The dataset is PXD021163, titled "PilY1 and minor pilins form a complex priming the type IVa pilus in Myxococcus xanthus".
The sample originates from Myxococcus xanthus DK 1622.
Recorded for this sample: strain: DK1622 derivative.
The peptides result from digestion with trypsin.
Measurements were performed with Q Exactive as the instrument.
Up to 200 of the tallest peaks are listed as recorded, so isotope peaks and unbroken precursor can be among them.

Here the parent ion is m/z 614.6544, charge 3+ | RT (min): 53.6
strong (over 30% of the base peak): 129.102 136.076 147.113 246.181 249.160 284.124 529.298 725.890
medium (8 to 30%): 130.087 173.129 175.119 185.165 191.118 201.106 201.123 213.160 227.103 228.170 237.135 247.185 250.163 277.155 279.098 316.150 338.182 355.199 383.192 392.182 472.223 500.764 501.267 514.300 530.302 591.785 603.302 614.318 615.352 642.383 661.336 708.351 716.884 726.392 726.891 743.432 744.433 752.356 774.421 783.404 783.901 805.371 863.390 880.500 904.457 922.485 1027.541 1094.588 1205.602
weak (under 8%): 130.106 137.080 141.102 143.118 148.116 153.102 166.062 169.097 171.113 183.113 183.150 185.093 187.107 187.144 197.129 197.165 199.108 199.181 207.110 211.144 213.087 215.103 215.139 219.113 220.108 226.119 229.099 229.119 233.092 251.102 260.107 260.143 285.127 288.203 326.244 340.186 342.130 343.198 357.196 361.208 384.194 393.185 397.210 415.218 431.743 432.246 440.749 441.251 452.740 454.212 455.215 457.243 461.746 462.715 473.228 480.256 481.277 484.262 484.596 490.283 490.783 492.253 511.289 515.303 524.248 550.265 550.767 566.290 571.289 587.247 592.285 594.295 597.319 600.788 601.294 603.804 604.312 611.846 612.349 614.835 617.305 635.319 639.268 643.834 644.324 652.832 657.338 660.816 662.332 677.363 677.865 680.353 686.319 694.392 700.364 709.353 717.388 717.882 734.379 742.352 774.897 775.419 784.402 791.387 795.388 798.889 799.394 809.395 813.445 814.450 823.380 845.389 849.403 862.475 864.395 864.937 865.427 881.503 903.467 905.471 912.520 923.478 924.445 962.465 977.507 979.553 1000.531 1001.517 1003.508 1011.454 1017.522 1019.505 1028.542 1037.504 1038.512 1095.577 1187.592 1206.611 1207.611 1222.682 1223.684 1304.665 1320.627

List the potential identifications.
LYDPMKDVHTLPADVK - almost certain

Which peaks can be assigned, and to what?
mz,ion
129.102,y1-H2O
130.087,y1-NH3
130.106,y1-H2O M+1
136.076,Imm-Y
137.080,Imm-Y M+1
141.102,internal-PA-CO
147.113,y1
148.116,y1 M+1
169.097,internal-PA
183.150,internal-LP-CO
185.093,internal-DP-CO
187.107,internal-DV-CO
187.144,internal-TL-CO
197.129,internal-TL-H2O
201.106,internal-PM-CO
211.144,internal-LP
213.087,internal-DP
215.103,internal-DV
215.139,internal-TL
228.170,y2-H2O
229.099,internal-PM
237.135,internal-VH
246.181,y2
247.185,y2 M+1
249.160,a2
250.163,a2 M+1
251.102,internal-YD-CO
260.143,internal-MK
277.155,b2
279.098,internal-YD
284.124,internal-PAD
285.127,internal-PAD M+1
338.182,internal-VHT
343.198,y3-H2O
357.196,internal-PMK
361.208,y3
383.192,internal-PADV
384.194,internal-PADV M+1
392.182,b3
393.185,b3 M+1
397.210,internal-LPAD
415.218,y4-NH3
431.743,y8-H2O++
432.246,y4
440.749,y8++
441.251,y8++ M+1
472.223,internal-DPMK
473.228,internal-DPMK M+1
480.256,internal-KDVH
481.277,y9-H2O++
484.262,y13+++
484.596,y13+++ M+1
490.283,y9++
490.783,y9++ M+1
511.289,y5-H2O
529.298,y5
530.302,y5 M+1
550.265,b9++
550.767,b9++ M+1
571.289,internal-PMKDV
591.785,b10-H2O++
592.285,b10-H2O++ M+1
600.788,b10++
601.294,b10++ M+1
611.846,y11++
612.349,y11++ M+1
642.383,y6
657.338,b11++
677.363,y12++
677.865,y12++ M+1
708.351,internal-PMKDVH
709.353,internal-PMKDVH M+1
716.884,y13-H2O++
717.388,y13-H2O++ M+1
725.890,y13++
726.392,y13++ M+1
726.891,y13++ M+2
743.432,y7
744.433,y7 M+1
774.897,y14-NH3++
783.404,y14++
783.901,y14++ M+1
784.402,y14++ M+2
798.889,b14++
799.394,b14++ M+1
845.389,b7-H2O
862.475,y8-H2O
863.390,b7
864.395,b7 M+1
864.937,y15++
962.465,b8
979.553,y9
1094.588,y10
1222.682,y11
1223.684,y11 M+1